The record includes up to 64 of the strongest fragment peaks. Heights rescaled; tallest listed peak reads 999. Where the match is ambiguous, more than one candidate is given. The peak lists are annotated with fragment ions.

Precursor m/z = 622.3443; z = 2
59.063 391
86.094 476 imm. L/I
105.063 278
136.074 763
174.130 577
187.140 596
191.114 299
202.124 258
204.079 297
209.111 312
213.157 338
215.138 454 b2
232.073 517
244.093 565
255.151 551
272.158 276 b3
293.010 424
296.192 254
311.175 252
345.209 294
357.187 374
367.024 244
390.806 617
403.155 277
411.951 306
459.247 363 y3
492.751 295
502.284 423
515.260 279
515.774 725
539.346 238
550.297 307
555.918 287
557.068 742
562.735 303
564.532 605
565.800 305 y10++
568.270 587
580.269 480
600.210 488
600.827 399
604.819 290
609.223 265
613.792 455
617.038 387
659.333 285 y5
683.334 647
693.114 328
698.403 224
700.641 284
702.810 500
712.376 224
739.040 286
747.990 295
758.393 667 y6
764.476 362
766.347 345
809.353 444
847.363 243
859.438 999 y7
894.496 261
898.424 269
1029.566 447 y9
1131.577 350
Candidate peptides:
1. LTGLTVAEHFR: firm, 99%
Formula: C56H90N16O16
Error: +1.6 ppm
Matched intensity: 17%
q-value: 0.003
Protein match: ATP synthase subunit beta (L484_025862, W9R2H6)
Position in protein: 310-320
Specificity: one end was not made by the enzyme
Order not fixed by the main ion series: A7-E8, H9-R11

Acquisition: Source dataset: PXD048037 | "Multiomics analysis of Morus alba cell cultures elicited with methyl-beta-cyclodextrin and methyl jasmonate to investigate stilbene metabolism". This one is from Morus alba. Digestion protease: trypsin. The peptide ions were fragmented by CID; the mass spectrometer was 6550 iFunnel Q-TOF LC/MS.